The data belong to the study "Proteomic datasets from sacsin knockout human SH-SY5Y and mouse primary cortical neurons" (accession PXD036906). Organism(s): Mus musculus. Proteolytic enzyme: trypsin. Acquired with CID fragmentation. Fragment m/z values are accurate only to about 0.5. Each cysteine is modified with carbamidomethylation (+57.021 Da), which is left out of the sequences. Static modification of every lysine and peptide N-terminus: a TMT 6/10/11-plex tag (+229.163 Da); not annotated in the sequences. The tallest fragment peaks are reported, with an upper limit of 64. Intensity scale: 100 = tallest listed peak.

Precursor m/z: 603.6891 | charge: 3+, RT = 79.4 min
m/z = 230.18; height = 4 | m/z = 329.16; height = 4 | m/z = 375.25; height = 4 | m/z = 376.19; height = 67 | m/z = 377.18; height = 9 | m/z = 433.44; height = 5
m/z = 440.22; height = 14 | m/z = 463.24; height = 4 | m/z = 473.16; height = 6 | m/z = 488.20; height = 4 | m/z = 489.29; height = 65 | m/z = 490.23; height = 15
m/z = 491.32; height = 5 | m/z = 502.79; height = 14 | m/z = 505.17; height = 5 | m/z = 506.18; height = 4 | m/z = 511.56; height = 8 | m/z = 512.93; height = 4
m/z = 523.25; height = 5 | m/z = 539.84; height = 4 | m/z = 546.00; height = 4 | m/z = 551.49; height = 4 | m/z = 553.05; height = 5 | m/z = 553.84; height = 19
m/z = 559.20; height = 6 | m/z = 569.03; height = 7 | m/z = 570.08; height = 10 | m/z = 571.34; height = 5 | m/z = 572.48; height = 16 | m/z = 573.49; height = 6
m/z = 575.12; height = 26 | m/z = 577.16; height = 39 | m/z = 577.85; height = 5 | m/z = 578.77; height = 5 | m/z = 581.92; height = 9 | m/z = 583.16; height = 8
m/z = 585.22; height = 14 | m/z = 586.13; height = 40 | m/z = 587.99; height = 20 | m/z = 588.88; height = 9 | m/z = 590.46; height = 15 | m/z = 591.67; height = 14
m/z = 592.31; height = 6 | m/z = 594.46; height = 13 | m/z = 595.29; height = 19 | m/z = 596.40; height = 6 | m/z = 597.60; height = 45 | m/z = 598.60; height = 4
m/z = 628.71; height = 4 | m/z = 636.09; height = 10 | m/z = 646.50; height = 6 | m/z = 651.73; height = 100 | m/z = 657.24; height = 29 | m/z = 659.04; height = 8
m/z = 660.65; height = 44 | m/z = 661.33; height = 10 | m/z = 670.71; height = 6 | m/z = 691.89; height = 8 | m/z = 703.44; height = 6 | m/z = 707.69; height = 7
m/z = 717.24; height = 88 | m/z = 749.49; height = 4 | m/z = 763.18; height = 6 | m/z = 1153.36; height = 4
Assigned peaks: 376.19 y(1), 377.18 y(1) isotope, 440.22 b(2)-17, 489.29 y(2), 490.23 y(2) isotope, 553.84 b(8)^2 or y(8)-18^2, 570.08 b(3), 585.22 y(3)-17, 595.29 b(9)-18^2, 597.60 precursor-18^3, 651.73 b(10)-18^2, 660.65 b(10)^2, 703.44 y(4), 717.24 b(11)^2
Ranked matches:
1. LNLDGSNYTLLK (confidence 85%)
Mods: only the fixed ones; Calculated monoisotopic mass: 1808.0449 Da; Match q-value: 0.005; Source protein: Prolow-density lipoprotein receptor-related protein 1 (Lrp1, Q91ZX7); Protein's organism: Mus musculus; Precursor neutral mass: 1808.045 Da; Order taken from the database: L1-L3, D4-Y8, T9-L10